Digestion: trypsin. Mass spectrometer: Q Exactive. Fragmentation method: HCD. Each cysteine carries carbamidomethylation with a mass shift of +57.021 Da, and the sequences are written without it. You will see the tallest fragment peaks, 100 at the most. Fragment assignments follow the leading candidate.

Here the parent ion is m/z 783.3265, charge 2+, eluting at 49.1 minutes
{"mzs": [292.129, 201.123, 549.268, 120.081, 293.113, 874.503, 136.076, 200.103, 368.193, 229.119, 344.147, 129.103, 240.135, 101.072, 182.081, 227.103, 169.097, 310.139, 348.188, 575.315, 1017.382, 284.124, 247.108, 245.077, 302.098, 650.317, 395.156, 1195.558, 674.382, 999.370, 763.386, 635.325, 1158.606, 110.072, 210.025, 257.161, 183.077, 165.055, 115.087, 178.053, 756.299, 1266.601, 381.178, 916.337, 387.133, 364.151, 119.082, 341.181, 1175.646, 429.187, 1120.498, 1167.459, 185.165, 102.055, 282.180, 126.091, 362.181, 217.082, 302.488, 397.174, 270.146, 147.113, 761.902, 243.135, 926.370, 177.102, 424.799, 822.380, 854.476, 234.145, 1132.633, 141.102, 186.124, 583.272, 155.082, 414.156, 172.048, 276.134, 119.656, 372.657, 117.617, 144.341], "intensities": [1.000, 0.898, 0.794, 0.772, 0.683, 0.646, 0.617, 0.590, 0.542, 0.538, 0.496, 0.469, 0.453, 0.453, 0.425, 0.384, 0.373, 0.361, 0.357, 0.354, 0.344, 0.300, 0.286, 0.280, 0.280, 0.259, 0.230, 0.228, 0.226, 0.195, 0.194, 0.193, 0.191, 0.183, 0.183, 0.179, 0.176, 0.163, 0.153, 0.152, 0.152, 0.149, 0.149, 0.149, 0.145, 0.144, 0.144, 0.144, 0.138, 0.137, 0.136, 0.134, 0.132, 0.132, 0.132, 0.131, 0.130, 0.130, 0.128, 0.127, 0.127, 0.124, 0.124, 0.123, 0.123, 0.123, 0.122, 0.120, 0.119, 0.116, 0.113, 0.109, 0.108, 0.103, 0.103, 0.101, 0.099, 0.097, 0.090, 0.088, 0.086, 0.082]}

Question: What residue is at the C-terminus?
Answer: Residue: tyrosine (Y).

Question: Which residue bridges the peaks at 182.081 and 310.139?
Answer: The match is glutamine (Q): gap 128.058, residue mass 128.059.

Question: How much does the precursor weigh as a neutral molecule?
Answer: 1564.638 Da, i.e. (m/z − 1.00728) × 2.

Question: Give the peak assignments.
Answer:
ion	m/z
y2-H2O	292.129
a2	201.123
y5	549.268
y2-NH3	293.113
imm Y	136.076
int. PAAQ	368.193
b2	229.119
b3	344.147
int. PAA	240.135
imm Q	101.072
y1	182.081
y2	310.139
b9	1017.382
int. EGP	284.124
int. DEG	302.098
y6	650.317
b9-H2O	999.370
b7	756.299
y3	381.178
b8	916.337
int. PEC	387.133
y3-NH3	364.151
int. TPAA	341.181
b11-H2O	1167.459
imm E	102.055
int. TPA	270.146

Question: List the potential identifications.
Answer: {"DLDEGPECTPAAQY": 0.99}

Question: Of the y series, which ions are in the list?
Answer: y1, y2, y3, y5 and y6.